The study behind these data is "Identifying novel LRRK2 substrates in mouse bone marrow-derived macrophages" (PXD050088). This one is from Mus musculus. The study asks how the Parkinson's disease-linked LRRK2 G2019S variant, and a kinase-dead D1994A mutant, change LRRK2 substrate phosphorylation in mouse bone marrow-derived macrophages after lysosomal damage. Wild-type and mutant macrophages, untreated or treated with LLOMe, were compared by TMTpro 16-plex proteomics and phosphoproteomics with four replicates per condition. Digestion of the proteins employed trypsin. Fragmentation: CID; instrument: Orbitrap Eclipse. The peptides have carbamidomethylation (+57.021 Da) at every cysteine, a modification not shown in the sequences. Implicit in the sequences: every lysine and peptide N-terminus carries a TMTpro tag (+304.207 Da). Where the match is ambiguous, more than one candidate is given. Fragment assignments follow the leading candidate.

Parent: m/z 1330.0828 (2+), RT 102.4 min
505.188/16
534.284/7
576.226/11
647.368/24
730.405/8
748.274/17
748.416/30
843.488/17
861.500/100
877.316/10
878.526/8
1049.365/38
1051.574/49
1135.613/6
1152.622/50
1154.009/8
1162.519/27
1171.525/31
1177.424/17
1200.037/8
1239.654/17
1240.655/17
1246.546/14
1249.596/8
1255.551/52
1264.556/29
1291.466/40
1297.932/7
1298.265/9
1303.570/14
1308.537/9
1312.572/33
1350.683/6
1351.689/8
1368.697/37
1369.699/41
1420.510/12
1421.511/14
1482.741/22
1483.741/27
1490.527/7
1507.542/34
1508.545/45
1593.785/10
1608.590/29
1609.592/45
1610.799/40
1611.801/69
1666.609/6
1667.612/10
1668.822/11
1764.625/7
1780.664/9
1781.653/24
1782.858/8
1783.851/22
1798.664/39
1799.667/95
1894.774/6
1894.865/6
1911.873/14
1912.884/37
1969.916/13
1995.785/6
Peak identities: 505.188 = y5, 576.226 = y6 +A, 748.274 = y8 +GD, 877.316 = y9 +E, 1049.365 = y11 +GD, 1177.424 = y12 +Q, 1291.466 = y13 +N, 1420.510 = y14 +E, 1507.542 = y15 +S, 1608.590 = y16 +T, 1798.664 = y17 +W[Trp->Kynurenin], 534.284 = b2 +DN, 647.368 = b3 +L, 748.416 = b4 +T, 861.500 = b5 +L, 1051.574 = b6 +W[Trp->Kynurenin], 1152.622 = b7 +T, 1239.654 = b8 +S, 1368.697 = b9 +E, 1482.741 = b10 +N, 1610.799 = b11 +Q, 1782.858 = b13 +GD, 1911.873 = b14 +E, 1490.527 = y15-NH3, 1780.664 = y17-H2O, 1995.785 = y19-NH3, 730.405 = b4-H2O, 843.488 = b5-H2O, 1350.683 = b9-H2O, 1593.785 = b11-NH3, 1894.865 = b14-NH3, 1240.655 = b8 iso1, 1351.689 = b9-H2O iso1, 1369.699 = b9 iso1, 1421.511 = y14 iso1, 1483.741 = b10 iso1, 1508.545 = y15 iso1, 1609.592 = y16 iso1, 1611.801 = b11 iso1
Top candidate: DNLTLW[Trp->Kynurenin]TSENQGDEGDAGEGEN
How sure: probable, 90%
Mods: oxidation to kynurenine on W6 | Chemical formula: C101[13C]7H164N28[15N]2O48 | Theoretical neutral mass: 2658.1490 Da | Explained intensity: 67% | Protein: 14-3-3 protein beta/alpha (Ywhab, Q9CQV8) | Protein positions: 225-246 | Residues whose order the peaks leave open: D1-N2, G12-D13, G15-D16, G18-N22